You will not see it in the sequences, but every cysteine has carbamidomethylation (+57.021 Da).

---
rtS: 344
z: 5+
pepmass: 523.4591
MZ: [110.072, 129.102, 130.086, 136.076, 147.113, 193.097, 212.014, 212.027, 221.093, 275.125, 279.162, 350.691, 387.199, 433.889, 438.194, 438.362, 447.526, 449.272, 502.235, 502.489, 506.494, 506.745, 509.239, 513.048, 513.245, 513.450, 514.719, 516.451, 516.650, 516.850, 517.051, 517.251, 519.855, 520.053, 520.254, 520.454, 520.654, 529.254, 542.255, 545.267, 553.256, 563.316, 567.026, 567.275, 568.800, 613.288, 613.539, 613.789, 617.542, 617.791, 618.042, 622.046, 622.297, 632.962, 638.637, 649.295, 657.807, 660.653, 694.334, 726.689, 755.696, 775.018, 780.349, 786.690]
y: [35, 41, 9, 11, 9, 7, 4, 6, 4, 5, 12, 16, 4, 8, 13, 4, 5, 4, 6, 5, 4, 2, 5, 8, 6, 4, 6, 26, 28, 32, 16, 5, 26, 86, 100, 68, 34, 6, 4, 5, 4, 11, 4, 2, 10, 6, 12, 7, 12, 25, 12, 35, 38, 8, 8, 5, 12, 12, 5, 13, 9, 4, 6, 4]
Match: KGYSPTHREEEYGKNHHNSSKK [very high, 99%]
Modified residues: none | Chemical formula: C111H169N37O37 | Calculated mass: 2612.2480 Da | Bonds covered: 11 of 21 | Protein: Filaggrin (FLG, P20930) | Residues: 162-183 | Measured neutral mass: 2612.259 Da | Residues whose order the peaks leave open: K1-Y3, H7-E11, G13-H16
Fragment matches:
110.072	immonium H
129.102	y(1)-H2O+
130.086	y(1)-NH3+
136.076	immonium Y
147.113	y(1)+
193.097	int GY-CO
221.093	int GY
275.125	int HH
350.691	y(6)++
433.889	y(11)+++
449.272	y(4)+
519.855	p-H2O^5
520.053	p-NH3^5
520.254	b(9)-NH3++
563.316	y(5)+
568.800	y(10)++
638.637	b(16)+++
649.295	b(11)-NH3++
657.807	b(11)++
660.653	y(16)+++
694.334	y(17)+++
726.689	y(18)+++
755.696	y(19)+++
780.349	b(20)+++

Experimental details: The origin of the sample is Homo sapiens. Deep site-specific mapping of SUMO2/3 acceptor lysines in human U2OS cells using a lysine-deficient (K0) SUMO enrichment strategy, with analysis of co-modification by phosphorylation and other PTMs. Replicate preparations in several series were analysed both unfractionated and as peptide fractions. Conditions of this sample: strain: U2OS; material: cells; method: Q Exactive HF; fraction: F3. Digestion enzyme: trypsin. Fragmentation technique: HCD.